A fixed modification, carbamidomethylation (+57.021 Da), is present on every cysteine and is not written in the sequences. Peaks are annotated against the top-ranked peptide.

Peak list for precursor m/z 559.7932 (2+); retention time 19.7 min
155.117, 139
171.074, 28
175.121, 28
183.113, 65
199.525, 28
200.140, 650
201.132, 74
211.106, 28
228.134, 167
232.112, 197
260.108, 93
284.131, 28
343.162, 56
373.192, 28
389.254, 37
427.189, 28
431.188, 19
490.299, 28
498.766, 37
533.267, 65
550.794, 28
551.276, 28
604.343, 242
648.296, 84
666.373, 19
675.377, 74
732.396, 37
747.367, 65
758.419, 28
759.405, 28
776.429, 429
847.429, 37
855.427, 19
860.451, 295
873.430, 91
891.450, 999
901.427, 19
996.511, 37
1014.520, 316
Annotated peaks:
175.121: y1
200.140: a2
211.106: b2-NH3
228.134: b2
343.162: b3
389.254: y3
427.189: b4-NH3
490.299: y4
550.794: precursor-H2O²⁺
551.276: precursor-NH3²⁺
604.343: y5
675.377: y6
758.419: y7-H2O
759.405: y7-NH3
776.429: y7
873.430: y8-H2O
891.450: y8
Top candidate: NIDTANTLTR (confidence 99%)
Modifications: none; Theoretical neutral mass: 1117.5728 Da; Precursor error: -0.8 ppm; Cleavages seen: 7 of 9; Species: Cicer arietinum; Stretches of unproven order: N1-I2, L8-T9

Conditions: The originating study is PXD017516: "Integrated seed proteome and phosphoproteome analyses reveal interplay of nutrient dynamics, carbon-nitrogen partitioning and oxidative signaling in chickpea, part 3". Source organism: Cicer arietinum. The protease used was trypsin. Instrument used: TripleTOF 6600.